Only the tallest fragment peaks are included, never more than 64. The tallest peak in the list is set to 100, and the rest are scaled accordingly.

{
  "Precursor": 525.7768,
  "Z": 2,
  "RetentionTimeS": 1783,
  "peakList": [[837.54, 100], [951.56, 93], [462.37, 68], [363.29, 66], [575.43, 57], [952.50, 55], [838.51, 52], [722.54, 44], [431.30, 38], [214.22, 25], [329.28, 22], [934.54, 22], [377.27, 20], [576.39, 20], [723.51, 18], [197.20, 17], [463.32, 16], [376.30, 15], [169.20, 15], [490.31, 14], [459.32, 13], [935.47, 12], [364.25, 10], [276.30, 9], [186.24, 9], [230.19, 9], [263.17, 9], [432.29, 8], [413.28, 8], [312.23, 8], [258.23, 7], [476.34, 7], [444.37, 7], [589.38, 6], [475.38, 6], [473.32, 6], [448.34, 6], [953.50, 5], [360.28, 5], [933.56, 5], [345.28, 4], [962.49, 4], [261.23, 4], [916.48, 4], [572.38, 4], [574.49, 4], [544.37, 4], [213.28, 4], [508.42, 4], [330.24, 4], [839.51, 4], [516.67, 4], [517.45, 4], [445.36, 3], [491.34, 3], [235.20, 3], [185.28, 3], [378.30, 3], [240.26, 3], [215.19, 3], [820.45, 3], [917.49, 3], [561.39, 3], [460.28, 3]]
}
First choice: VNDFIVSEK
Reliability: 99%
Mods: none; Molecular formula: C47H75N11O16; Intensity explained: 78%; Bond coverage: 7 of 8; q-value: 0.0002; Precursor neutral mass: 1049.539 Da
What each peak is:
186.24 a2
197.20 b2-NH3
214.22 b2
258.23 y2-H2O
276.30 y2
312.23 b3-NH3
329.28 b3
345.28 y3-H2O
363.29 y3
364.25 y3 iso1
444.37 y4-H2O
448.34 a4
459.32 b4-NH3
460.28 b4-NH3 iso1
462.37 y4
463.32 y4 iso1
476.34 b4
561.39 a5
572.38 b5-NH3
575.43 y5
576.39 y5 iso1
589.38 b5
722.54 y6
723.51 y6 iso1
820.45 y7-NH3
837.54 y7
838.51 y7 iso1
933.56 y8-H2O
934.54 y8-NH3
935.47 y8-NH3 iso1
951.56 y8
952.50 y8 iso1

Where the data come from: Pooled cell aggregates bead-beaten, 30 kDa filter washed, FASP with DTT/iodoacetamide and trypsin; nanoLC C18 30 min gradient, Orbitrap Fusion Lumos positive ESI data-dependent acquisition, label-free. Proteins were proteolysed with trypsin. Instrument used: Orbitrap Fusion Lumos. Fragmentation used: HCD. Fragment m/z values are accurate only to about 0.5.